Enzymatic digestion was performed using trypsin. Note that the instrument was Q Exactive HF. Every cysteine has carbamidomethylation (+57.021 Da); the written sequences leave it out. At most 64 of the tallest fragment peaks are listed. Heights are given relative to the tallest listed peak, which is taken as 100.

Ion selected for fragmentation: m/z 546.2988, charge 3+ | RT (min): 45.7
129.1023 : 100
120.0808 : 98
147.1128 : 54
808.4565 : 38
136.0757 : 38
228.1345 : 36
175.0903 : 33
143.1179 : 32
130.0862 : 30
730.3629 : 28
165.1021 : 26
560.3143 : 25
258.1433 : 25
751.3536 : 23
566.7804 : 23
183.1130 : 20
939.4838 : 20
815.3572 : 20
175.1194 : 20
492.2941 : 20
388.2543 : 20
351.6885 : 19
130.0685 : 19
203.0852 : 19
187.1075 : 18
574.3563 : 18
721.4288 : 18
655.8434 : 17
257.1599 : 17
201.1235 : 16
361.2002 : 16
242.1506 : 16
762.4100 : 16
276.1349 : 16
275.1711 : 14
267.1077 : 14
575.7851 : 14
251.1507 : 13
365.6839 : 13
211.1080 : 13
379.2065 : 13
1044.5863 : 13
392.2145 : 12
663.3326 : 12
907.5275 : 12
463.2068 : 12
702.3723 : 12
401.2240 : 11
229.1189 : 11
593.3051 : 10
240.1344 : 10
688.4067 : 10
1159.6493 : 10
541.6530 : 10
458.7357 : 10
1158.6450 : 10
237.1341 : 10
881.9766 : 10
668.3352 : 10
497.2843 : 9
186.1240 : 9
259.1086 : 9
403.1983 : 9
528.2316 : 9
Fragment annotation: 120.0808 is imm(F), 129.1023 is y1-H2O, 130.0862 is y1-NH3, 147.1128 is y1, 187.1075 is VS internal, 211.1080 is b2-NH3, 228.1345 is b2, 237.1341 is VH internal, 242.1506 is LQ internal, 257.1599 is y2-H2O, 258.1433 is y2-NH3, 267.1077 is HE internal, 275.1711 is y2, 365.6839 is b6^2, 388.2543 is y3, 458.7357 is b8^2, 566.7804 is b10-H2O^2, 574.3563 is y5, 575.7851 is b10^2, 593.3051 is b5, 655.8434 is y11^2, 702.3723 is a6, 721.4288 is y6, 730.3629 is b6, 762.4100 is y13^2, 808.4565 is y7, 907.5275 is y8, 1044.5863 is y9
Shortlist: {"LNVHEHVSFSVLQK": "99%"}
Calculated monoisotopic mass: 1635.8733 Da
Precursor error: +0.8 ppm
Explained intensity: 55%
Bond coverage: 12 of 13
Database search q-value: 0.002
Observed mass: 1635.875 Da
Termini: one end was not made by the enzyme